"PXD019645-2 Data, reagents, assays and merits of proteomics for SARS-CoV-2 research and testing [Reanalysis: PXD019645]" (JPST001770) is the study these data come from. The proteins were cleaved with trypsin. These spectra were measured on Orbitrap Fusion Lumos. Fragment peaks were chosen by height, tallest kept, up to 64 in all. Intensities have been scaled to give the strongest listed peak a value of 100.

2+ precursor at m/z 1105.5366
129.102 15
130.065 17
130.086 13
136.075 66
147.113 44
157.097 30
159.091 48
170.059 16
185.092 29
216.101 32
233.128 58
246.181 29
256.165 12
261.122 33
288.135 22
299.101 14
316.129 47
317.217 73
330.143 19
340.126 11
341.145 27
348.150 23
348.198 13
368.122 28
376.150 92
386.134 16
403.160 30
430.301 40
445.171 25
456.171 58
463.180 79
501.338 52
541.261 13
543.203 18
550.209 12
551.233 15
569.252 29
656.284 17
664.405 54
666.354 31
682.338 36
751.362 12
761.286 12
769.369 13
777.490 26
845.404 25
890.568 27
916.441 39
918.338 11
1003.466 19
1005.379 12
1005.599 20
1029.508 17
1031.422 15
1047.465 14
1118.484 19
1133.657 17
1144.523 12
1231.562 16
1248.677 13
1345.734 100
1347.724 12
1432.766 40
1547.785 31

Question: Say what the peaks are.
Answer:
129.102 → y(1)-H2O
130.086 → y(1)-NH3
136.075 → Imm-Y
147.113 → y(1)
157.097 → int. SP-CO
159.091 → Imm-W
185.092 → int. SP
233.128 → int. PY-CO
246.181 → y(2)
256.165 → int. AIA
261.122 → int. PY
288.135 → a(2)
316.129 → b(2)
317.217 → y(3)
341.145 → int. PDQ
376.150 → int. PYD
403.160 → b(3)
430.301 → y(4)
456.171 → int. PDQD
463.180 → int. SPYD
501.338 → y(5)
569.252 → int. PDQDL
664.405 → y(6)
682.338 → int. PDQDLL
777.490 → y(7)
890.568 → y(8)
1005.599 → y(9)
1133.657 → y(10)
1248.677 → y(11)
1345.734 → y(12)
1432.766 → y(13)
1547.785 → y(14)

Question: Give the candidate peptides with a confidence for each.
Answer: WESPYDSPDQDLLYAIAVK
P(correct): 99%

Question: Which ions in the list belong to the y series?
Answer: y1, y2, y3, y4, y5, y6, y7, y8, y9, y10, y11, y12, y13 and y14.

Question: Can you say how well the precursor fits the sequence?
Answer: m/z (calc) = 1105.5362; error = +0.3 ppm.

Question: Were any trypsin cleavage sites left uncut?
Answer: Count: 0.